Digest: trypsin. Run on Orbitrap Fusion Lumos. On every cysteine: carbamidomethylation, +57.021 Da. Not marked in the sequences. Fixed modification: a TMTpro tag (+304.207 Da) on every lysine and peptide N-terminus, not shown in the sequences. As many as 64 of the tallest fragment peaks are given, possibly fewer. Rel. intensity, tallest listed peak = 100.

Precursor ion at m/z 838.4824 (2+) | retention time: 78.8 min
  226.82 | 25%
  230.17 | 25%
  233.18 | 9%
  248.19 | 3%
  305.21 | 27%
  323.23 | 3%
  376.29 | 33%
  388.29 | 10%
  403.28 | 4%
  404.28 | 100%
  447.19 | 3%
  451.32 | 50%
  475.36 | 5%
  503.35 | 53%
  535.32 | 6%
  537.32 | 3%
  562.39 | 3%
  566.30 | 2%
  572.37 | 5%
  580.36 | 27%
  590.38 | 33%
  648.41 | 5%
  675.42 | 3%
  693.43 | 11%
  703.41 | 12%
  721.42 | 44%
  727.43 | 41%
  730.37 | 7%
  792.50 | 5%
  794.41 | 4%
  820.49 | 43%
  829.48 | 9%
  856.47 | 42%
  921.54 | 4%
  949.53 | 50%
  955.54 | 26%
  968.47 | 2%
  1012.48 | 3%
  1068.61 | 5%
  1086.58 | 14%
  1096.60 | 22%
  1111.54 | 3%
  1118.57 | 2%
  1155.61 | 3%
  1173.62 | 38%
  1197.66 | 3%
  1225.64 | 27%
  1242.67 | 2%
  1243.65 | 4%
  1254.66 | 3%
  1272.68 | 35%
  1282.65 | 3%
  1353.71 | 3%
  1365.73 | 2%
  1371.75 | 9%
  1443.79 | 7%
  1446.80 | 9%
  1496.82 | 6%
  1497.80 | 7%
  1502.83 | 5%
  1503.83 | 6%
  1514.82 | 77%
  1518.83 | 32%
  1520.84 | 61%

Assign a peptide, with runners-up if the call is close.
VVSMVEFEK
Confidence: high
Other contenders: none close

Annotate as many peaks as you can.
305.21 → cleaved tag
376.29 → a(1)
404.28 → b(1)
447.19 → internal SMVE
451.32 → y(1)
475.36 → a(2)
503.35 → b(2)
562.39 → a(3)
572.37 → b(3)-H2O
580.36 → y(2)
590.38 → b(3)
693.43 → a(4)
703.41 → b(4)-H2O
721.42 → b(4)
727.43 → y(3)
792.50 → a(5)
820.49 → b(5)
829.48 → prec-H2O^2+
856.47 → y(4)
921.54 → a(6)
949.53 → b(6)
955.54 → y(5)
1068.61 → a(7)
1086.58 → y(6)
1096.60 → b(7)
1155.61 → y(7)-H2O
1173.62 → y(7)
1197.66 → a(8)
1225.64 → b(8)
1254.66 → y(8)-H2O
1272.68 → y(8)